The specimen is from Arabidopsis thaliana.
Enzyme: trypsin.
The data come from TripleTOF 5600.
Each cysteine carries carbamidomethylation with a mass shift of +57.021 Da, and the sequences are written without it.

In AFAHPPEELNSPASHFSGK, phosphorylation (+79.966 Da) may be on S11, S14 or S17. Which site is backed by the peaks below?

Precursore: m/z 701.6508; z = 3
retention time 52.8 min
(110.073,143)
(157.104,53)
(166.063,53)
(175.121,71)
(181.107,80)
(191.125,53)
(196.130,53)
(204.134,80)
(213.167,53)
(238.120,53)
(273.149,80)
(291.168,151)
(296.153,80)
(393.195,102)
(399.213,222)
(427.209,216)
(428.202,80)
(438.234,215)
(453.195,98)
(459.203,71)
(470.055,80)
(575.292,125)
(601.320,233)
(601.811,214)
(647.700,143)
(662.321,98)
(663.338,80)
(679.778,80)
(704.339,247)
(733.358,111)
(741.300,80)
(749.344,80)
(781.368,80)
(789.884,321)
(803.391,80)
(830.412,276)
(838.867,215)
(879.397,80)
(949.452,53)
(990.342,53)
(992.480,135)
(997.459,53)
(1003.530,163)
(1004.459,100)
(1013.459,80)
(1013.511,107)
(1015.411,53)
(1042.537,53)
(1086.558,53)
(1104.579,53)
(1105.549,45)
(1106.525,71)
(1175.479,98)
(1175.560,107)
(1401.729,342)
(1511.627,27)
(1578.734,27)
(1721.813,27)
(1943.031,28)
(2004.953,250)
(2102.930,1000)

The location is S11: AFAHPPEELNS[Phospho]PASHFSGK. For y6 at 662.321, y7 at 733.358 and y8 at 830.412, S11 gives a match and placement on S14 gives none. The site that agrees with y3 at 291.168, y4 at 438.234 and y8 at 830.412 is S11 and not S17.

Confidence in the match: very strong
Peak labels: H immonium (110.073), y2 (204.134), y3 (291.168), a4 (399.213), b4 (427.209), y4 (438.234), internal-PPEE (453.195), y5 (575.292), y6 (662.321), y7 (733.358), y15-H3PO4²⁺ (789.884), y8 (830.412), y15²⁺ (838.867), b8 (879.397), b9 (992.480), b10 (1106.525), b14-NH3 (1511.627), prec (2102.930)